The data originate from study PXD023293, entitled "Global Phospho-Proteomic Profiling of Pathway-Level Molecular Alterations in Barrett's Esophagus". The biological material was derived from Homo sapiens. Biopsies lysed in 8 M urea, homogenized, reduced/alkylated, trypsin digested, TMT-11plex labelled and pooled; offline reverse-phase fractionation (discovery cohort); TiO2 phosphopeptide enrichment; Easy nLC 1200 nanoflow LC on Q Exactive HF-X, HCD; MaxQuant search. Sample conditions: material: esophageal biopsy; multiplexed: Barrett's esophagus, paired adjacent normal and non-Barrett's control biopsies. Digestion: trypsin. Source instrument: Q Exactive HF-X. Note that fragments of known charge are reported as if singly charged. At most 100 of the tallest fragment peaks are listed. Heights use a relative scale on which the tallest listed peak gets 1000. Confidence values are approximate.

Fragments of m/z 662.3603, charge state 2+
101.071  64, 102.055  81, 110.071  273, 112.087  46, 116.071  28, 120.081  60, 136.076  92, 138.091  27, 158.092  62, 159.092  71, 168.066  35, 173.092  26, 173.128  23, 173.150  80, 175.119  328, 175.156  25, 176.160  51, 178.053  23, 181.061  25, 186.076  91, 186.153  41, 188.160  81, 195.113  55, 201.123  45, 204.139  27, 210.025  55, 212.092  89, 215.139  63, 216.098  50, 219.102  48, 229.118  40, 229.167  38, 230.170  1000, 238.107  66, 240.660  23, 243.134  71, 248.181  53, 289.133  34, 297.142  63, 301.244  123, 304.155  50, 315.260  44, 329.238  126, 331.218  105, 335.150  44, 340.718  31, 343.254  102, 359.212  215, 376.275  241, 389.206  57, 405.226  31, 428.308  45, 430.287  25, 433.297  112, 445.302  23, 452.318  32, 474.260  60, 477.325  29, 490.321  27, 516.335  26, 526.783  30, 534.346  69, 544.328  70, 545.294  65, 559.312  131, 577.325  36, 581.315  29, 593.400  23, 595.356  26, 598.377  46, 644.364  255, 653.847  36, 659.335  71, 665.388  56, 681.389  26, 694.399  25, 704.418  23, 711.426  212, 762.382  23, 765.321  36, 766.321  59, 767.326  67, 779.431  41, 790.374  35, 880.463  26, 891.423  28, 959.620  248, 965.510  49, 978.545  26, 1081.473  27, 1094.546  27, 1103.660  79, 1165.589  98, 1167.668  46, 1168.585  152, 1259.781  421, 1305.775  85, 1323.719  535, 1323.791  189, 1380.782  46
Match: [+229.1629]-EWNMTGK[+229.1629] 0.90
Modified residues: a TMT 6/10/11-plex tag on the N-terminus and a TMT 6/10/11-plex tag on K7
Chemical formula: C53[13C]8H96N12[15N]2O16S
Calculated mass: 1322.7059 Da
Explained intensity: 34%
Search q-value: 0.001
Order taken from the database: none
Assigned peaks: 102.055 is Imm-E | 159.092 is Imm-W | 230.170 is tag ion | 331.218 is a1 | 359.212 is b1 | 376.275 is y1 | 433.297 is y2 | 474.260 is y6-H2O^2 | 516.335 is y3-H2O | 534.346 is y3 | 545.294 is b2 | 653.847 is p-NH3^2 | 659.335 is b3 | 665.388 is y4 | 762.382 is a4 | 779.431 is y5 | 790.374 is b4 | 891.423 is b5 | 965.510 is y6 | 1323.719 is p